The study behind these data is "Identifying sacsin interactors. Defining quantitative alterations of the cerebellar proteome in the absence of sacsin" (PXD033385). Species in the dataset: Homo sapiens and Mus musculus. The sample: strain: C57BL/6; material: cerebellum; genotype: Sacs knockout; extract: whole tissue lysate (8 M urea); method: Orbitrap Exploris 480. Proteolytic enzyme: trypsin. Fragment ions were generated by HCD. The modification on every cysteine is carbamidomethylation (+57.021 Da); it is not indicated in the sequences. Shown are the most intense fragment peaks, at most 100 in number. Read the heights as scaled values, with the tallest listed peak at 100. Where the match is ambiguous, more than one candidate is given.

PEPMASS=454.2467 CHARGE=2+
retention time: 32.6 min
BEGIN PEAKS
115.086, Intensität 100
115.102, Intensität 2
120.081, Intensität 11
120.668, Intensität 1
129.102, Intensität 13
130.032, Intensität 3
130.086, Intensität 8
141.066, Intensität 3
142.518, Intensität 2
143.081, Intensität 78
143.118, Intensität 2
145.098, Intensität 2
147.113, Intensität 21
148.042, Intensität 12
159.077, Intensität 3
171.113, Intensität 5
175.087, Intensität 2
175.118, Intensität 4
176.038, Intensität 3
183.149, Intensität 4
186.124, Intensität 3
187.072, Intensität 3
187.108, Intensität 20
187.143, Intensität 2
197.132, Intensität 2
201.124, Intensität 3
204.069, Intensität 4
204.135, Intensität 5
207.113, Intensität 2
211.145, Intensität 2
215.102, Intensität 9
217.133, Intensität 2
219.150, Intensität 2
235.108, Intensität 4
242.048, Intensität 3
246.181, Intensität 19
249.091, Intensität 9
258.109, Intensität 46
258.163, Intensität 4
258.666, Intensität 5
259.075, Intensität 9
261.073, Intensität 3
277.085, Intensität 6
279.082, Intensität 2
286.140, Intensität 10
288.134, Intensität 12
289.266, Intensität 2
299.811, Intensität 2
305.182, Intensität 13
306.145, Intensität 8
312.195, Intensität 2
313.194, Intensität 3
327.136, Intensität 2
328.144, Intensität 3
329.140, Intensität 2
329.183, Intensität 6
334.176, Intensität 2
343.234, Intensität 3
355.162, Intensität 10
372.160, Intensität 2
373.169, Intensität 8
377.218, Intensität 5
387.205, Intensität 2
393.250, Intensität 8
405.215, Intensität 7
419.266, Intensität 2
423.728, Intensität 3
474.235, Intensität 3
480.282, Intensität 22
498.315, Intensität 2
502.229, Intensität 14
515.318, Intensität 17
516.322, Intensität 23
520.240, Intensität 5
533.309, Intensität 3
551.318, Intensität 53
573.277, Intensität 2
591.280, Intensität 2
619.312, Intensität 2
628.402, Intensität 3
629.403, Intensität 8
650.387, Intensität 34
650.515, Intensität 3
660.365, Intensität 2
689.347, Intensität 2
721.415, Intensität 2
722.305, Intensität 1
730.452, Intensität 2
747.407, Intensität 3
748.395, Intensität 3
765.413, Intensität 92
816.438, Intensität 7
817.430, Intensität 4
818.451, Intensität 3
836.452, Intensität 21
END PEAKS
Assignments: a(2) 115.09, immonium F 120.08, y(1)-H2O 129.10, y(1)-NH3 130.09, int(AS-H2O) 141.07, b(2) 143.08, int(VA-CO) 143.12, y(1) 147.11, int(AS) 159.08, int(VA) 171.11, int(AD) 187.07, int(DV-CO) 187.11, int(SF-CO) 207.11, int(DV) 215.10, int(SF) 235.11, y(2) 246.18, b(3) 258.11, int(ADV) 286.14, int(ASF-H2O) 288.13, int(ASF) 306.15, int(SFV) 334.18, int(DVAS) 373.17, y(3) 393.25, int(VASF) 405.22, y(4) 480.28, y(5)-H2O 533.31, y(5) 551.32, y(6) 650.39, y(7)-H2O 747.41, y(7)-NH3 748.40, y(7) 765.41, y(8) 836.45
Best match: AADVASFVK (prob. 0.99)
Mods: none
Formula: C41H66N10O13
Calculated monoisotopic mass: 906.4811 Da
Mass error: -2.5 ppm
Matched intensity: 70%
Cleavages seen: 8 of 8
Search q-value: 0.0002
Precursor neutral mass: 906.479 Da
Order not shown by the fragments: none